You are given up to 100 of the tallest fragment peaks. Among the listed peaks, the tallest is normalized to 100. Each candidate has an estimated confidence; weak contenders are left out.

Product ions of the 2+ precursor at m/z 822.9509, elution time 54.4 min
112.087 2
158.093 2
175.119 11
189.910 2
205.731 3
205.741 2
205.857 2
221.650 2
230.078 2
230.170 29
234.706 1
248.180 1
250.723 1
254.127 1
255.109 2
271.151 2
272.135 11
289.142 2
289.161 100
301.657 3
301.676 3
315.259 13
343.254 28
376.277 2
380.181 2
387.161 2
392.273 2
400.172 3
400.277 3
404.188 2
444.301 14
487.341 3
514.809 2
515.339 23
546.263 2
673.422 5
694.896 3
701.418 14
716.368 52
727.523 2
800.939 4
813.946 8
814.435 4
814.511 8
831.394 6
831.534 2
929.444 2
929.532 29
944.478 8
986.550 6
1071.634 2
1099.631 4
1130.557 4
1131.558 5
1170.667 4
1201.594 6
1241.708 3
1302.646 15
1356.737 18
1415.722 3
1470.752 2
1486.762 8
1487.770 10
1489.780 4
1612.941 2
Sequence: (tmt)-LTAWLDGLAADNR
Reliability: 0.99
Modified residues: a TMT 6/10/11-plex tag on the N-terminus; Chemical formula: C70[13C]4H118N19[15N]O22; Theoretical neutral mass: 1643.8834 Da; Precursor mass error: +2.3 ppm; Matched intensity: 83%; Cleavages seen: 12 of 12; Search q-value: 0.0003; Measured neutral mass: 1643.887 Da; Order not shown by the fragments: none
Marked peaks: 289.161 [y_2], 716.368 [y_7], 929.532 [b_6], 230.170 [whole tag], 343.254 [b_1], 515.339 [b_3], 1356.737 [b_11], 1302.646 [y_12], 444.301 [b_2], 701.418 [b_4], 315.259 [a_1], 272.135 [y_2-NH3], 175.119 [y_1], 813.946 [parent-H2O^2], 944.478 [y_9], 831.394 [y_8], 986.550 [b_7], 1201.594 [y_11], 1131.558 [y_10 iso1], 673.422 [a_4], 1130.557 [y_10], 814.435 [parent-NH3^2], 1099.631 [b_8], 1170.667 [b_9], 1241.708 [b_10], 487.341 [a_3], 158.093 [y_1-NH3], 112.087 [R-NH3 immonium], 404.188 [y_3], 546.263 [y_5], 387.161 [y_3-NH3], 1071.634 [a_8], 271.151 [y_2-H2O], 230.078 [internal DN]

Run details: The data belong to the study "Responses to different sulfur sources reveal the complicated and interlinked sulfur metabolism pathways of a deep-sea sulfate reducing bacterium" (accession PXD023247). Sampled organism(s): Oceanidesulfovibrio marinus. Sample conditions: run type: fraction series; strain: CS1; material: cells. Proteins were digested with trypsin. The peptide ions were fragmented by HCD; the mass spectrometer was Q Exactive Plus.